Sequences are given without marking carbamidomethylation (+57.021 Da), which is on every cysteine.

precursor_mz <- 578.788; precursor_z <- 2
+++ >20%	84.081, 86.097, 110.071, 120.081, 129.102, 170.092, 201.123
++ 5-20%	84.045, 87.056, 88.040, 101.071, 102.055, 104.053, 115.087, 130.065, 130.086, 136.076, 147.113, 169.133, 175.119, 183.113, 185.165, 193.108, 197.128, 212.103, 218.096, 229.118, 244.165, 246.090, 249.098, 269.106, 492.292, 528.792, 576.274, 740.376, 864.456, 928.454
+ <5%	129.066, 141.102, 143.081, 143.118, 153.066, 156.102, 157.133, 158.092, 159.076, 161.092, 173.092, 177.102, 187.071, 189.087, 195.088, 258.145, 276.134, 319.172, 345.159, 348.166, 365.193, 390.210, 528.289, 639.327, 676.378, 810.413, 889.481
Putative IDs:
  DISTTM[+15.9949]AFVR (prob. 0.99)
PTMs: oxidation on M6; Formula: C49H81N13O17S; Monoisotopic mass: 1155.5594 Da; Share of listed intensity explained: 47%; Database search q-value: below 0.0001; Protein match: Pyruvate dehydrogenase E1 component (aceE, B6ELF6); Position in protein: 492-501; Species: Aliivibrio salmonicida; Measured neutral mass: 1155.561 Da; Order taken from the database: D1-I2, S3-T4, A7-V9
Identified fragments: imm L/I (86.097), a1 (88.040), imm M (104.053), imm F (120.081), y1-NH3 (158.092), int ST-CO (161.092), y1 (175.119), int ST (189.087), a2 (201.123), b2 (229.118), y4 (492.292), y5 (639.327), y6-CH4SO (676.378), y6 (740.376), y8-CH4SO (864.456), y8 (928.454)

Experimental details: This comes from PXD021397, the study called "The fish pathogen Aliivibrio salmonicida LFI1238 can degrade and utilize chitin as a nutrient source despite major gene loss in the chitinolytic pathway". The sample was sourced from Aliivibrio salmonicida LFI1238. The sample: strain: LFI1238; medium: minimal medium with 1% beta-chitin as sole carbon source; time: mid-exponential phase. Digestion of the proteins employed trypsin. How were the spectra acquired? On Q Exactive, using HCD.